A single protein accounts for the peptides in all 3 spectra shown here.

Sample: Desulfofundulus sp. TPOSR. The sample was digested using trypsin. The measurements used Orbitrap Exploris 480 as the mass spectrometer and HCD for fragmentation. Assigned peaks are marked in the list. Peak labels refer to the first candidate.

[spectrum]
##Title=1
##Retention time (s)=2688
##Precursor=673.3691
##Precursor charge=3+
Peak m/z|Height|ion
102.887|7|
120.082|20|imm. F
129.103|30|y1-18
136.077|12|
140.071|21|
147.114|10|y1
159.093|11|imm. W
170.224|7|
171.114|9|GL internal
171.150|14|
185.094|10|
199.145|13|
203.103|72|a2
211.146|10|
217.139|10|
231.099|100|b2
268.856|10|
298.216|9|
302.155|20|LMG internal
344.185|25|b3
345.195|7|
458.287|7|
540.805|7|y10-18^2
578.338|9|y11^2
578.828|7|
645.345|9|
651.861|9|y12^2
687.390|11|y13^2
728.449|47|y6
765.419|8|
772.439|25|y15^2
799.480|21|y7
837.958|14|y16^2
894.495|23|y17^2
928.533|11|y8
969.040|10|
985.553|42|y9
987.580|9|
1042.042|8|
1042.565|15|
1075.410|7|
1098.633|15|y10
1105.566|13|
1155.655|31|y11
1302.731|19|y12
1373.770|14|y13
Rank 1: TELMGLAFGLGEAPGWLKK
ID confidence: 0.99

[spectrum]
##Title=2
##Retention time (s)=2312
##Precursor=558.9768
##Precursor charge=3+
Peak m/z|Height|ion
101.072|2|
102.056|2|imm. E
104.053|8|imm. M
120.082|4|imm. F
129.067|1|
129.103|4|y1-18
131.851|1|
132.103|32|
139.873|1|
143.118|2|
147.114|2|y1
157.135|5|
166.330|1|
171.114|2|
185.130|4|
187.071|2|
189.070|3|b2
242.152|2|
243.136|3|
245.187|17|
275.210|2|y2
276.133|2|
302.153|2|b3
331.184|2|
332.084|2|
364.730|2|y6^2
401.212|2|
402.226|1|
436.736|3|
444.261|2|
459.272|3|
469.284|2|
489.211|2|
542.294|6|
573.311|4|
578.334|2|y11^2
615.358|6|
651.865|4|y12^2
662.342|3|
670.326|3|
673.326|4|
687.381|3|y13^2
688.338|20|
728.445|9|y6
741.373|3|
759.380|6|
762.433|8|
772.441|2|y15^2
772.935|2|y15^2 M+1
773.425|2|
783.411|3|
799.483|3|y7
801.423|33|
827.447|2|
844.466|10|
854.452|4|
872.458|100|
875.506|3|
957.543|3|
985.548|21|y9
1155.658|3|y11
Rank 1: MGLAFGLGEAPGWLKK
ID confidence: 0.99

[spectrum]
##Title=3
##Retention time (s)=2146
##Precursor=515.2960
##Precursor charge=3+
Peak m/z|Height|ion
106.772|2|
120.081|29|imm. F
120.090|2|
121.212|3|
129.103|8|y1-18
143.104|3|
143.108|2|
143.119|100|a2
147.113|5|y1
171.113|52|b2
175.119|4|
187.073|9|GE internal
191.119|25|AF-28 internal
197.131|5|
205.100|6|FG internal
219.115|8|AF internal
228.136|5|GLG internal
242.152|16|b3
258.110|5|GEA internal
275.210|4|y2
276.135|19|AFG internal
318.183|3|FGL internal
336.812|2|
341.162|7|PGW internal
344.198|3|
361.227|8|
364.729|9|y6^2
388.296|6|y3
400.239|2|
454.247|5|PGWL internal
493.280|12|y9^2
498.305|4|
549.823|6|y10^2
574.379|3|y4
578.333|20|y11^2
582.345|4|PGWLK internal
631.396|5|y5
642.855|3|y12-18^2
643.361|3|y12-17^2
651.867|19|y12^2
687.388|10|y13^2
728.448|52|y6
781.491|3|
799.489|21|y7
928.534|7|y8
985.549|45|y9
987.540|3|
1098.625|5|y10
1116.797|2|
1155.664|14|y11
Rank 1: GLAFGLGEAPGWLKK
ID confidence: 0.99

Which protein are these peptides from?
Heterodisulfide reductase subunit B (SAMN02745219_00999, A0A1M6DU41, Desulfofundulus thermosubterraneus).

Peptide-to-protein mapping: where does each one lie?
TELMGLAFGLGEAPGWLKK (249-267), MGLAFGLGEAPGWLKK (252-267), GLAFGLGEAPGWLKK (253-267).

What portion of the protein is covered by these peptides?
A total of 19 of 283 residues (7%).